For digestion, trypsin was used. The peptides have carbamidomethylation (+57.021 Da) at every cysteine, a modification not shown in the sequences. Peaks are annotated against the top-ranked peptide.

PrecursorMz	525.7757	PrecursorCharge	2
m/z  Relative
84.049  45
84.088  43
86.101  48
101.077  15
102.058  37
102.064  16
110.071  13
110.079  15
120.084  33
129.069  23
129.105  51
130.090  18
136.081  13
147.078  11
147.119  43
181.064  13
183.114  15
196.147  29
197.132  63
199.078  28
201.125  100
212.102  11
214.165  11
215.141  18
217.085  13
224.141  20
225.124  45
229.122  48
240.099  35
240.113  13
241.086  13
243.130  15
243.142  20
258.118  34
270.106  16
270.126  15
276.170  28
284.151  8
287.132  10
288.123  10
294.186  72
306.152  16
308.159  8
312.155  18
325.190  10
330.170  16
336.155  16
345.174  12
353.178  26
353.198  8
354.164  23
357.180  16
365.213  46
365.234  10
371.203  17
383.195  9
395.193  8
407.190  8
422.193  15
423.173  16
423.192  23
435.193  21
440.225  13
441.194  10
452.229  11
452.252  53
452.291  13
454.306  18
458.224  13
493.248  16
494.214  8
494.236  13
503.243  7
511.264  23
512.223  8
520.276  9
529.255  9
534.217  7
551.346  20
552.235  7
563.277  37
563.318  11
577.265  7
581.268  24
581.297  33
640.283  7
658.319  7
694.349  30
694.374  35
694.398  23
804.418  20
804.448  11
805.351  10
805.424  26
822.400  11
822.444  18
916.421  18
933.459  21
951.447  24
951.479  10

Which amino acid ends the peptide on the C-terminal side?
K = lysine.

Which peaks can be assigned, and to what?
imm F	120.084
a2	201.125
b2	229.122
y2-H2O	276.170
internal ESA	288.123
y2	294.186
internal LES-H2O	312.155
internal LES	330.170
b3	357.180
y3	365.213
internal ESAF	435.193
y4	452.252
internal QLES	458.224
y5-H2O	563.277
y5	581.297
y6	694.374
y7-H2O	804.418
y7-NH3	805.424
y7	822.444
y8-H2O	933.459
y8	951.479

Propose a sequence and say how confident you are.
VEQLESAFK (prob. 99%)

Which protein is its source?
Cobalt-zinc-cadmium resistance protein (NCTC13094_00981, A0A377RRZ7, Helicobacter pylori), residues 160 to 168 (other genes whose proteins hold it: 9).

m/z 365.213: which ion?
Assignment for m/z 365.213: y3, i.e. the last 3 residues (AFK), charge 1+.